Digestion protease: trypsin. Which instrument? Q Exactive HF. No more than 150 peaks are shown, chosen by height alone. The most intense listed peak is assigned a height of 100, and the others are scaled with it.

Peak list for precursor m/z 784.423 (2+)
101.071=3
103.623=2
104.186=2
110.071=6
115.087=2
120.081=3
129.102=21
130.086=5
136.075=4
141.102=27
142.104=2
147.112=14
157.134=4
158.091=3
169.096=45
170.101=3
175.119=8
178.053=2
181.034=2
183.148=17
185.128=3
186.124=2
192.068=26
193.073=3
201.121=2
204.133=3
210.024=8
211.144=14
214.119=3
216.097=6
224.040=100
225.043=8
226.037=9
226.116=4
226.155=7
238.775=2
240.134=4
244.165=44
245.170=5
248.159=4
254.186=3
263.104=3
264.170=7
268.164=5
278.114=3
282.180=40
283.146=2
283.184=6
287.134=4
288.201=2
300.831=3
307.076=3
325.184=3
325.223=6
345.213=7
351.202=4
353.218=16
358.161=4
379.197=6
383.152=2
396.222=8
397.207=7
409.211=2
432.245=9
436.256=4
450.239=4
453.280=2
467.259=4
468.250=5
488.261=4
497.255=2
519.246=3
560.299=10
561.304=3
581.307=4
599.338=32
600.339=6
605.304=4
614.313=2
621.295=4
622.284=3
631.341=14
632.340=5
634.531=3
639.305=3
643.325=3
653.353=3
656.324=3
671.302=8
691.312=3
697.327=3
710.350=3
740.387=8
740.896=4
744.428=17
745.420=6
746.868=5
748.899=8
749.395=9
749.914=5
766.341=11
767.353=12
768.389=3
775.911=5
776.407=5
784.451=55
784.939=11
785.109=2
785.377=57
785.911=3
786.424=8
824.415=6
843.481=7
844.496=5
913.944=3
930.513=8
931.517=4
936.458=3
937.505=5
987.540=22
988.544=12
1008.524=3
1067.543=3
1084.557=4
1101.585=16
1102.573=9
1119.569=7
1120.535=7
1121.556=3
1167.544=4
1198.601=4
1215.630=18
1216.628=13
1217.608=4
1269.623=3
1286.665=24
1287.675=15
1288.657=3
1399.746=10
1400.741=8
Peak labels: 147.112 y1 +K, 244.165 y2 +P, 345.213 y3 +T, 432.245 y4 +S, 560.299 y5 +Q, 631.341 y6 +A, 744.428 y7 +L, 843.481 y8 +V, 930.513 y9 +S, 987.540 y10 +G, 1101.585 y11 +N, 1215.630 y12 +N, 1286.665 y13 +A, 1399.746 y14 +L, 748.899 y15++ +P, 169.096 b2 +AP, 282.180 b3 +L, 353.218 b4 +A, 467.259 b5 +N, 581.307 b6 +N, 824.415 b9 +GSV, 937.505 b10 +L, 129.102 y1-H2O, 130.086 y1-NH3, 226.155 y2-H2O, 614.313 y6-NH3, 1084.557 y11-NH3, 1198.601 y12-NH3, 1269.623 y13-NH3, 740.387 y15-NH3++, 264.170 b3-H2O, 450.239 b5-NH3, 621.295 b7-NH3, 1119.569 b12-NH3, 141.102 a2, 254.186 a3, 325.223 a4, 775.911 precursor-NH3++, 157.134 int. LA-CO, 183.148 int. PL-CO, 185.128 int. LA, 211.144 int. PL, 216.097 int. QS, 287.134 int. AQS, 396.222 int. PLAN, 101.071 imm(Q), 142.104 a2 isotope, 170.101 b2 isotope, 245.170 y2 isotope, 283.184 b3 isotope, 561.304 y5 isotope, 632.340 y6 isotope, 749.395 y15++ isotope, 776.407 precursor-NH3++ isotope, 931.517 y9 isotope, 988.544 y10 isotope, 1216.628 y12 isotope, 1287.675 y13 isotope, 1400.741 y14 isotope
Leading candidate: APLANNGSVLAQSTPK
Certainty: 99%
Not ruled out: none
Mods: none | Calculated mass: 1566.8366 Da | Matched intensity: 51% | Precursor neutral mass: 1566.831 Da | Residues the ladder does not order: none